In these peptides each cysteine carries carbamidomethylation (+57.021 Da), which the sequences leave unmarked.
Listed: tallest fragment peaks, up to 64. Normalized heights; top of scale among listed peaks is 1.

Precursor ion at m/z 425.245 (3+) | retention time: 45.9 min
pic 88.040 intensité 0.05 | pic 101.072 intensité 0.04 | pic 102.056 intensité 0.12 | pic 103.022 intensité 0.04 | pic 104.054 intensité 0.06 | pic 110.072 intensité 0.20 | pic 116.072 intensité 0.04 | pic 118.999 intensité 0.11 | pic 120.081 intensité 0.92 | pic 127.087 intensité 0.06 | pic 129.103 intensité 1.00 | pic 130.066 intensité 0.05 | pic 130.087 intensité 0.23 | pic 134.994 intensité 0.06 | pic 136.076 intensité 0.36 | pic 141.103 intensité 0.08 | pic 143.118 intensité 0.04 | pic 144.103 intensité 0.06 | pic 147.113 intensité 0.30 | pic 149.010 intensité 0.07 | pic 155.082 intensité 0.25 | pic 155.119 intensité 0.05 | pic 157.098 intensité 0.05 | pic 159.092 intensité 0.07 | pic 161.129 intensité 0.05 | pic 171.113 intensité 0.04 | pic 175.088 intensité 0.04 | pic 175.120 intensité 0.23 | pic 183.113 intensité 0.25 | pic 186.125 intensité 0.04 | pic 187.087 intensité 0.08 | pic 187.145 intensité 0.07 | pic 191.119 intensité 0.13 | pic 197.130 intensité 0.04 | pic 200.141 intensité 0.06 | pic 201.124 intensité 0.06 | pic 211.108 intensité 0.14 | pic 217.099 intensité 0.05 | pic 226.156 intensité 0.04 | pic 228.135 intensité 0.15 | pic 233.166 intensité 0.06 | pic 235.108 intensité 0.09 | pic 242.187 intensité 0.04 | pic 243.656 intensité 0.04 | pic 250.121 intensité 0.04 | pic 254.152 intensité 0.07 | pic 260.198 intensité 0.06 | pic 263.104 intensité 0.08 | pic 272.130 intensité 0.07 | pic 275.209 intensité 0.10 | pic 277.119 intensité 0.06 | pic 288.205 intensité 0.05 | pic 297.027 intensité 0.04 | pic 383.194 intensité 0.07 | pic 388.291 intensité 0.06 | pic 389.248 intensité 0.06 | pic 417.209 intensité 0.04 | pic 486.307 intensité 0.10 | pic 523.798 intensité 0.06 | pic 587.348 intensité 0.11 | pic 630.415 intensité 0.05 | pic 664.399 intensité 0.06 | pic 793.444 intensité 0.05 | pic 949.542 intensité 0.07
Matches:
1. LNPGVEFEIKK, probability 99%
Modifications: none | Matched intensity: 47% | Bonds covered: 7 of 10 | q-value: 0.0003 | Source protein: Porphobilinogen deaminase (HemC, Q1Q7D2) | Residues: 34-44 | Organism: Kuenenia stuttgartiensis | Order not shown by the fragments: L1-N2, G4-V5, F7-E8
Annotation: 102.056 imm E; 120.081 imm F; 129.103 y1-H2O; 130.087 y1-NH3; 147.113 y1; 200.141 a2; 211.108 b2-NH3; 228.135 b2; 254.152 internal PGV; 275.209 y2; 383.194 internal PGVE; 388.291 y3; 523.798 y9(2+); 664.399 y5; 793.444 y6; 949.542 y8

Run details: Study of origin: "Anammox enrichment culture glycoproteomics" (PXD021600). The study's record names Candidatus Kuenenia stuttgartensis and Candidatus Brocadia sapporoensis. Conditions of this sample: material: enrichment culture biomass. The protease here was trypsin. Acquisition details: instrument Q Exactive, fragmentation HCD.